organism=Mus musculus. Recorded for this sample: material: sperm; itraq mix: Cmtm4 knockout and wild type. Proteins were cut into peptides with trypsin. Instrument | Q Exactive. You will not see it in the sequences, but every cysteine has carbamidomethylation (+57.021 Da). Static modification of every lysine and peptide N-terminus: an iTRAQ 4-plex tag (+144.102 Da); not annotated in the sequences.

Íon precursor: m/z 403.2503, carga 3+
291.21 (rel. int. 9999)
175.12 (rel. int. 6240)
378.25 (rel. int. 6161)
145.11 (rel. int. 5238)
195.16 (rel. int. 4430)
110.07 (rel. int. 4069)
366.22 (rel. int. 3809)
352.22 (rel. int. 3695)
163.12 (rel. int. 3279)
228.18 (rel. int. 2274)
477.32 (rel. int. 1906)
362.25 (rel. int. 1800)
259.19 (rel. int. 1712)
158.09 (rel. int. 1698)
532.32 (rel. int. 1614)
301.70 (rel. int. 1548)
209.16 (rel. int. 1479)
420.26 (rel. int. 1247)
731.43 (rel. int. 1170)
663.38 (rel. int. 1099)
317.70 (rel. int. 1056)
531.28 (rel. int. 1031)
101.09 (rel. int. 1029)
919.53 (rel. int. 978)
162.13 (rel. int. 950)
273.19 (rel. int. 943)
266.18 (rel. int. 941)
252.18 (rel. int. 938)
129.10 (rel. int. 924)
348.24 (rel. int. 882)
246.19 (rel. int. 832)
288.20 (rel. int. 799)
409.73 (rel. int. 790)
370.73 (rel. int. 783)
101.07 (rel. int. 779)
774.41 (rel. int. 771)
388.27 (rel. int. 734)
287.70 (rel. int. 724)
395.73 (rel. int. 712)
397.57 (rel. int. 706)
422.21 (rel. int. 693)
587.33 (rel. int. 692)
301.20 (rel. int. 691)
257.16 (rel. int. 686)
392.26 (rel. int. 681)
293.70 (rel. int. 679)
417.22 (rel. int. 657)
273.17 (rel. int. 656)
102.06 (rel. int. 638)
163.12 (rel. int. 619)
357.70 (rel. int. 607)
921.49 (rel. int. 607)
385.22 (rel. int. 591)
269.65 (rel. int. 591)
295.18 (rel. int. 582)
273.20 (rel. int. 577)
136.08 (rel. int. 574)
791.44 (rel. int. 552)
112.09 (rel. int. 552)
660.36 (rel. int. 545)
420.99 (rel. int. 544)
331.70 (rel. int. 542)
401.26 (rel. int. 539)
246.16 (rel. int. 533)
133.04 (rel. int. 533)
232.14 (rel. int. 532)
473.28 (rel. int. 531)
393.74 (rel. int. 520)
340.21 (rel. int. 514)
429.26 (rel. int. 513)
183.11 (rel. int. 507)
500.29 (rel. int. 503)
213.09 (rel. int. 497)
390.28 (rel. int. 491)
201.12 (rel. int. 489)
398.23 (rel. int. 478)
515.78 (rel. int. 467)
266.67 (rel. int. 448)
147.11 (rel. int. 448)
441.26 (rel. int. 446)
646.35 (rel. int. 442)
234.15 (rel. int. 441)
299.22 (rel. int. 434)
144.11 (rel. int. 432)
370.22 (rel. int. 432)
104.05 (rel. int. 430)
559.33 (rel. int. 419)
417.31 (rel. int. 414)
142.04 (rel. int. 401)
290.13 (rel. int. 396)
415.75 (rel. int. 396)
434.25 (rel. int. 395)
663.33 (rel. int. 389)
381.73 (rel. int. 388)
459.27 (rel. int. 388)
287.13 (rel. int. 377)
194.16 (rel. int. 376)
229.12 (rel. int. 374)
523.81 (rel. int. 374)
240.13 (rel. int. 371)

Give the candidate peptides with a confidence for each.
KQGEVSK
Match confidence: 0.99

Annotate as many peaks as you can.
mz,ion
291.21,y1
378.25,y2
145.11,whole tag
366.22,b4++
477.32,y3
301.70,b3++
209.16,b1++
731.43,b4
663.38,y5
273.19,b2++
101.07,immonium Q
774.41,y6-NH3
397.57,precursor-NH3+++
102.06,immonium E
357.70,b4-NH3++
273.20,y1-H2O
791.44,y6
646.35,y5-NH3
417.31,b1
415.75,b5++
459.27,b6++

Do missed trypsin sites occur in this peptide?
Missed after K1; count 1.

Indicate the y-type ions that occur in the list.
y1, y2, y3, y5 and y6.

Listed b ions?
b1, b2, b3, b4, b5 and b6.